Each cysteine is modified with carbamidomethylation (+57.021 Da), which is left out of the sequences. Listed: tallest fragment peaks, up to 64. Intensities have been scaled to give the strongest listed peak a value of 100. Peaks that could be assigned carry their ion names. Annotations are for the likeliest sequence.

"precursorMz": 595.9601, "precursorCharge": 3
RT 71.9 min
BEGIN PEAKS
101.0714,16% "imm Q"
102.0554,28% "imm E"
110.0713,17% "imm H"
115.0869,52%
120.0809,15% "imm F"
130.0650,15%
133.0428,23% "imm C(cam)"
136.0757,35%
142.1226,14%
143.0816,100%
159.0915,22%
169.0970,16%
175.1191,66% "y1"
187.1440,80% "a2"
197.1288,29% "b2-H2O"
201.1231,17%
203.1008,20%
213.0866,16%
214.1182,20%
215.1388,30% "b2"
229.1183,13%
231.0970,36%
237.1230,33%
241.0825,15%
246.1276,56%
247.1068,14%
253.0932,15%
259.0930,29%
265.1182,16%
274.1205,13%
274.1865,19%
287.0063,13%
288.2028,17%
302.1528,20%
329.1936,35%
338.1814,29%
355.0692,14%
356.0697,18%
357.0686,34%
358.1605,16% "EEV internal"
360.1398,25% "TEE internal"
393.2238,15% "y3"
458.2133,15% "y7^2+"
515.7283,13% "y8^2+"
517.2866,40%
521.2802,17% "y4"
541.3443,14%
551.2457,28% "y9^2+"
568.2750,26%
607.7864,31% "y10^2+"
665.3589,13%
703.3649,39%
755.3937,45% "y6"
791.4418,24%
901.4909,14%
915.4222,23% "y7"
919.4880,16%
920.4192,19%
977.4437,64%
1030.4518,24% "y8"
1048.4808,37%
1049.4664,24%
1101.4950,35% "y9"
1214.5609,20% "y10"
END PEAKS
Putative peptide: ITEEVLADCPHQAFR, 0.99
Formula: C77H120N22O25S | Calculated monoisotopic mass: 1784.8516 Da | Precursor error: +3.9 ppm | Intensity explained: 36% | Bond coverage: 9 of 14 | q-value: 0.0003

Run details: Material from Chlamydomonas reinhardtii was analysed. Recorded for this sample: strain: 21gr (CC-1690, mt+); genotype: wild type; material: cilia. Protease for the digest: trypsin. Fragmentation was carried out by HCD, with Q Exactive HF as the instrument.